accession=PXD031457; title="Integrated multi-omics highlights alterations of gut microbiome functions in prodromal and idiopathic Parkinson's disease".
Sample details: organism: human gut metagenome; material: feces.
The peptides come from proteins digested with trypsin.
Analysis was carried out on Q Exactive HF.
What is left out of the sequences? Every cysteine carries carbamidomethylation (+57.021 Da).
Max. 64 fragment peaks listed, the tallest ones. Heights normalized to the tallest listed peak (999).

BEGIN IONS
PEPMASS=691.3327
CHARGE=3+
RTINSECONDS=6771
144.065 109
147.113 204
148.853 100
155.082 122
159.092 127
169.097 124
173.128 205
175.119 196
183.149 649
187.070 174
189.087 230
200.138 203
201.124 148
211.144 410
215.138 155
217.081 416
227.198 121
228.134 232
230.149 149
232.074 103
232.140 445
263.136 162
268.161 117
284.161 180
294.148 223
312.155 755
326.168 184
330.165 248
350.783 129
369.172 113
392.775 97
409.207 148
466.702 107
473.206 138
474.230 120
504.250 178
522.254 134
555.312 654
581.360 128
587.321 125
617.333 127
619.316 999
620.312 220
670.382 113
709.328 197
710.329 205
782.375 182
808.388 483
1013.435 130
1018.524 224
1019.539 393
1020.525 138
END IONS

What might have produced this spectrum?
DTILNINFQCAYPLDM(ox)K
Probability correct: 99%
Competing matches: nothing close

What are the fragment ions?
147.113: y1; 189.087: a2; 217.081: b2; 230.149: y2-CH4SO; 294.148: y2; 312.155: b3-H2O; 326.168: int. PLD; 330.165: b3; 473.206: int. PLDM(ox); 504.250: y4-H2O; 522.254: y4; 555.312: y5-CH4SO; 619.316: y5; 620.312: y5 iso1; 670.382: b6; 782.375: y6; 1013.435: y8

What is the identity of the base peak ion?
The peak at m/z 619.316 comes from y5, that is, the last 5 residues (PLDMK), charge 1+.

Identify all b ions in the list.
b2, b3 and b6.